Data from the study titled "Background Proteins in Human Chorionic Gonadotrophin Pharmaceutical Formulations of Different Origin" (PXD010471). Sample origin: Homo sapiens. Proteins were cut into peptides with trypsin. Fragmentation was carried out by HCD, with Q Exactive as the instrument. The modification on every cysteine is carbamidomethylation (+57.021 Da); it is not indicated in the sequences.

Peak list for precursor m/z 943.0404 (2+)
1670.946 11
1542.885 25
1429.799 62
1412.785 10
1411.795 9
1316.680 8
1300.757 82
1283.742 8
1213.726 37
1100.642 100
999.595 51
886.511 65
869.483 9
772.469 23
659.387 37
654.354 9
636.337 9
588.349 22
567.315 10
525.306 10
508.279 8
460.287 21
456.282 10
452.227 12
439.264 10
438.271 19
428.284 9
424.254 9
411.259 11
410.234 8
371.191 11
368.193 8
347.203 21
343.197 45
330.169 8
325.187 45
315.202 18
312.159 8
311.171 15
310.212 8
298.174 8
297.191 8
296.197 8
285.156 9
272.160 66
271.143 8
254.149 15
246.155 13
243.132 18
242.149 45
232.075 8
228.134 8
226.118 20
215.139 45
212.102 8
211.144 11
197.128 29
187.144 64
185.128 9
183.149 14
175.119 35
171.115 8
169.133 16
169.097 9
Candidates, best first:
  TLGALESLTLNLAQLTAR | confident
Calculated mass: 1884.0680 Da | Share of listed intensity explained: 81% | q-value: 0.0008 | Protein's organism: Homo sapiens | Residues whose order the peaks leave open: T1-L2
Matched peaks: 175.119 y1+, 185.128 int AL, 187.144 a2+, 197.128 b2-H2O+, 215.139 b2+, 228.134 int LN, 242.149 int QL, 243.132 int LE, 246.155 y2+, 254.149 b3-H2O+, 272.160 b3+, 315.202 a4+, 325.187 b4-H2O+, 330.169 int LES, 343.197 b4+, 347.203 y3+, 371.191 int GALE, 428.284 a5+, 438.271 b5-H2O+, 456.282 b5+, 460.287 y4+, 567.315 b6-H2O+, 588.349 y5+, 659.387 y6+, 772.469 y7+, 869.483 y8-NH3+, 886.511 y8+, 999.595 y9+, 1100.642 y10+, 1213.726 y11+, 1283.742 y12-NH3+, 1300.757 y12+, 1411.795 y13-H2O+, 1412.785 y13-NH3+, 1429.799 y13+, 1542.885 y14+, 1670.946 y16+